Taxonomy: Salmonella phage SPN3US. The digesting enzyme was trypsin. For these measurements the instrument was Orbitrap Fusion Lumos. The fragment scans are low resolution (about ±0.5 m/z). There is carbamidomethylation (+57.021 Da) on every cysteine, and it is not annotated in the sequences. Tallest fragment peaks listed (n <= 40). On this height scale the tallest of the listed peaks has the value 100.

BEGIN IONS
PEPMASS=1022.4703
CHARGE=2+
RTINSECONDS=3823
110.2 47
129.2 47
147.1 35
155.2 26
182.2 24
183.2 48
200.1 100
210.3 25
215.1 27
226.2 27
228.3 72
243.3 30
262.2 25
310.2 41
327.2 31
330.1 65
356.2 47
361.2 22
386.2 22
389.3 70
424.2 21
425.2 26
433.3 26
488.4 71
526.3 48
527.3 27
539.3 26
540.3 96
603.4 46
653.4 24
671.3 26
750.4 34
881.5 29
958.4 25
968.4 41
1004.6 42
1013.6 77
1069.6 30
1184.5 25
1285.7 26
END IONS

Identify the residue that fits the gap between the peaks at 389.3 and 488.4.
It works out to 99.1, which fits valine (V) (residue mass 99.1).

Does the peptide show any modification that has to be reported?
No, there is none to report.

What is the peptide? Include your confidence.
QVVDDMATDTSMFDVNKK
Posterior probability: 99%

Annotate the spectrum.
129.2 y1-H2O+, 147.1 y1+, 200.1 a2+, 228.3 b2+, 310.2 b3-NH3+, 327.2 b3+, 389.3 y3+, 424.2 b4-H2O+, 425.2 b4-NH3+, 488.4 y4+, 539.3 b5-H2O+, 540.3 b5-NH3+, 603.4 y5+, 671.3 b6-NH3+, 750.4 y6+, 881.5 y7+, 958.4 b9-NH3+ or y17++, 968.4 y8+, 1013.6 parent-H2O++, 1069.6 y9+, 1184.5 y10+, 1285.7 y11+

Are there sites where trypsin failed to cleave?
The number of missed sites is 1: after K17.

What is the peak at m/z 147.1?
m/z 147.1 is due to y1+, that is, the last residue (K), charge 1+.

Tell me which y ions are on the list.
y1, y3, y4, y5, y6, y7, y8, y9, y10 and y11.